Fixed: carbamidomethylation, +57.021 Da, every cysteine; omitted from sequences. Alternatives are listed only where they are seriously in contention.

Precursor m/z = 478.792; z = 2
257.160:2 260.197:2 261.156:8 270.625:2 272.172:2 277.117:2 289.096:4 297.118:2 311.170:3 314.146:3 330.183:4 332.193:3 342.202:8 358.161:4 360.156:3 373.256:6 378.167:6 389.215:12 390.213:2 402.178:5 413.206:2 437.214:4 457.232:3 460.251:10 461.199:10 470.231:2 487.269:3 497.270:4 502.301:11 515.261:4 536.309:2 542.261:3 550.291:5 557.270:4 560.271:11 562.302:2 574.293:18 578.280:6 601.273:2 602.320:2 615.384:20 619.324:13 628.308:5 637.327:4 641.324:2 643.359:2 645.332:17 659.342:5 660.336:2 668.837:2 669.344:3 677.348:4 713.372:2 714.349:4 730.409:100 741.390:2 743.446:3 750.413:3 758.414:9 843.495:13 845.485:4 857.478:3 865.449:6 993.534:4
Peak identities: 373.256 y3 +VVR; 502.301 y4 +E; 615.384 y5 +L; 730.409 y6 +D; 843.495 y7 +I; 342.202 b3 +LID; 257.160 y2-NH3; 358.161 DLE internal; 457.232 DLEV internal
Ranking: {"LIDLEVVR": "99%"}
Modified residues: none | Theoretical neutral mass: 955.5702 Da | Bond coverage: 5 of 7 | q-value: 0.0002
Looks chimeric with: TEFTVVLANAGANK (3+, m/z 478.92): 261.156 y2; 332.193 y3; 378.167 b3; 389.215 y4; 460.251 y5; 574.293 y6; 578.280 b5; 645.332 y7; 677.348 b6; 758.414 y8

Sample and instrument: Taxonomy: Myxococcus xanthus. Protease used: trypsin. Which instrument and fragmentation? Orbitrap Exploris 480 and HCD.